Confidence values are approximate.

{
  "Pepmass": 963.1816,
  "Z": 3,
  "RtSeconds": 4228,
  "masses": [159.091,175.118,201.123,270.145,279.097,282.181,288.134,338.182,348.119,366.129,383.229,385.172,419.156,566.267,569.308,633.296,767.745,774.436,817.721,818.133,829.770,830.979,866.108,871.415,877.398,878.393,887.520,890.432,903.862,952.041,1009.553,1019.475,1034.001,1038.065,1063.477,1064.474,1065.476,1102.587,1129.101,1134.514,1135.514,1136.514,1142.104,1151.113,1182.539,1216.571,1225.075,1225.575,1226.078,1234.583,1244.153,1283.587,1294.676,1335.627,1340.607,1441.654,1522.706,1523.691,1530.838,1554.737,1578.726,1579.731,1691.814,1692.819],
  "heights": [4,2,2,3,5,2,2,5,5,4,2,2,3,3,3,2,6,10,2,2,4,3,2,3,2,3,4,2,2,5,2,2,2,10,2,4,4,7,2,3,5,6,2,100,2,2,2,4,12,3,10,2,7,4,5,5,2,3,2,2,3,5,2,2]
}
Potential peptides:
1. LSVTWPEGDELLPNEVRPAGTPIGALR (confidence 90%)
Mods: none | Protein match: Structural maintenance of chromosomes flexible hinge domain-containing protein 1 (SMCHD1, A6NHR9) | Protein's organism: Homo sapiens | Observed mass: 2886.523 Da | Stretches of unproven order: L1-S2, P13-L26
Ions assigned:
W immonium	159.09
y(1)	175.12
b(2)	201.12
b(3)-H2O	282.18
internal TW	288.13
b(4)-H2O	383.23
b(5)-H2O	569.31
y(15) 2+	774.44
y(16) 2+	830.98
y(17) 2+	887.52
y(18) 2+	952.04
y(19) 2+	1009.55
y(20) 2+	1038.07
y(21) 2+	1102.59
y(22)-H2O 2+	1142.10
y(22) 2+	1151.11
y(23) 2+	1244.15
y(24) 2+	1294.68
y(15)-NH3	1530.84

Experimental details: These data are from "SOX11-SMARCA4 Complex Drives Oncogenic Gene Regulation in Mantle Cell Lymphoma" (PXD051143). Organism(s): Homo sapiens. Conditions of this sample: strain: JVM2; material: nuclear protein extract; genotype: BioID2-SOX11 fusion; treatment: doxycycline 0.1 ug/mL and biotin 50 uM; time: 24 h; extract: streptavidin pull-down of biotinylated proteins. Cleaved with trypsin. The spectra come from Orbitrap Fusion Lumos, and fragmentation was by HCD.